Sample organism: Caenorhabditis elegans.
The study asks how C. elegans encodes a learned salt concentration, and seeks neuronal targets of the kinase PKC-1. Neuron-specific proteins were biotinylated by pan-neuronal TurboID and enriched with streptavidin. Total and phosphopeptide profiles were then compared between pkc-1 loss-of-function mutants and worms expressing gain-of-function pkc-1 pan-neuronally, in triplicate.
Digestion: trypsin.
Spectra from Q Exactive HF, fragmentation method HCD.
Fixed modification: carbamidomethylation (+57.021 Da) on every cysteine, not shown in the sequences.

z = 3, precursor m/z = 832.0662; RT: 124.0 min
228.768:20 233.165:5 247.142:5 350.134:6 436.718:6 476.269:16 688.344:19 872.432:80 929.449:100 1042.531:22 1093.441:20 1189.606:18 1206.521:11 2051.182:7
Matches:
#1 SDFAAACQNAGIVFIGPSPDVMAR | 90%
Modifications: only the fixed ones | Monoisotopic mass: 2493.1781 Da | Error: -0.5 ppm | Intensity explained: 90% | Bonds covered: 9 of 23 | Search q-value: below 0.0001 | Measured neutral mass: 2493.177 Da
Peak labels: internal VF (247.142), b3 (350.134), y8^2+ (436.718), y4 (476.269), y6 (688.344), y8 (872.432), y9 (929.449), y10 (1042.531), b11 (1093.441), y11 (1189.606), b12 (1206.521)